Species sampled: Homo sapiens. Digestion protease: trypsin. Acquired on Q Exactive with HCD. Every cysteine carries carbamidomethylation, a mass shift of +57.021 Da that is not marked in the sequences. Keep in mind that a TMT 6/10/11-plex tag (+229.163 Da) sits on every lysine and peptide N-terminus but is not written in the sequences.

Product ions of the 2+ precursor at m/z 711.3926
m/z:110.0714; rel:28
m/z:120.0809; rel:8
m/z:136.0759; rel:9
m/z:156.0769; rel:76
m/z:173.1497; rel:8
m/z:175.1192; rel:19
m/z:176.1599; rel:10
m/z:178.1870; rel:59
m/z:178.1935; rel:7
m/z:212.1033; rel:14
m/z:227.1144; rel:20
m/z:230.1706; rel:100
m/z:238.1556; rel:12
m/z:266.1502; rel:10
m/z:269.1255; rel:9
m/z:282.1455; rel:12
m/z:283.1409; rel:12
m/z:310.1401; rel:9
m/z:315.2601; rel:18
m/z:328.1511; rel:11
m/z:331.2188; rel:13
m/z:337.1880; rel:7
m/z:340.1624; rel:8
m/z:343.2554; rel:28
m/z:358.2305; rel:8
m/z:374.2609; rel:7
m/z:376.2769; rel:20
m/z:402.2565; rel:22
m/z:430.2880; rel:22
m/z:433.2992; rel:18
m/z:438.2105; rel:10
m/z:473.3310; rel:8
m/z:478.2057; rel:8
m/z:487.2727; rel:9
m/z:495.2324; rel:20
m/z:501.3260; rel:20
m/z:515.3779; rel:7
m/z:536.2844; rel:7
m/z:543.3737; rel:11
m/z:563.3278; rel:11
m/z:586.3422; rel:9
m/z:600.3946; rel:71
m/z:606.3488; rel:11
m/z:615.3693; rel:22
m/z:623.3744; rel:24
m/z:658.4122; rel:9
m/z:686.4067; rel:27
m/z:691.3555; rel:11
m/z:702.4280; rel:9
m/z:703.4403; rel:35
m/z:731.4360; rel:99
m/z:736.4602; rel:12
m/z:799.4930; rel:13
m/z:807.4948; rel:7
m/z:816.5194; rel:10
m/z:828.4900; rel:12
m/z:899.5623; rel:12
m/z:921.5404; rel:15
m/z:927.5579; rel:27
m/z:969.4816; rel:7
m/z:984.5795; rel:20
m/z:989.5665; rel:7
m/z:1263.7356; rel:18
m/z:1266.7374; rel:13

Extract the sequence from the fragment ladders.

The precursor sits at m/z 711.3926 with charge 2+, so the neutral mass is 1420.771 Da.

From the C-terminus, the y series, with water plus one proton (19.018) as its origin:
y1 156.0769: +137.0591 = H
y2 227.1144: +71.0375 = A
y4 438.2105: +211.0961 = possibly N + P (order not shown)
y5 495.2324: +57.0219 = G
y7 691.3555: +196.1231 = possibly P + V (order not shown)
Last y ion to MH+: 730.42 = a gap, not read here

b series, N-terminal residue first, counted from a proton (1.007):
b1 343.2554: +342.2481 = L/I with the terminal +229.16
b2 430.2880: +87.0326 = S
b3 543.3737: +113.0857 = L/I
b4 600.3946: +57.0209 = G
b5 731.4360: +131.0414 = M
b6 828.4900: +97.0540 = P
b7 927.5579: +99.0679 = V
b8 984.5795: +57.0216 = G

Putting the steps together: LSLGMPVG[211.0961 Da]AH. This is not a full sequence. Leu and Ile weigh the same, so both are written L.

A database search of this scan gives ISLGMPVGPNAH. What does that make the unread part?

211.0961 = PN (calculated 211.096)
Whole peptide: calculated 1420.770 Da, measured 1420.771.

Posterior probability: 99%
Peak labels: 110.0714 imm(H); 156.0769 y1; 212.1033 internal-PN; 227.1144 y2; 230.1706 tag ion; 269.1255 internal-GPN; 283.1409 internal-PNA; 315.2601 a1; 340.1624 internal-GPNA; 343.2554 b1; 430.2880 b2; 438.2105 y4; 478.2057 y5-NH3; 495.2324 y5; 515.3779 a3; 536.2844 internal-PVGPNA; 543.3737 b3; 600.3946 b4; 691.3555 y7; 703.4403 a5; 731.4360 b5; 828.4900 b6; 899.5623 a7; 927.5579 b7; 984.5795 b8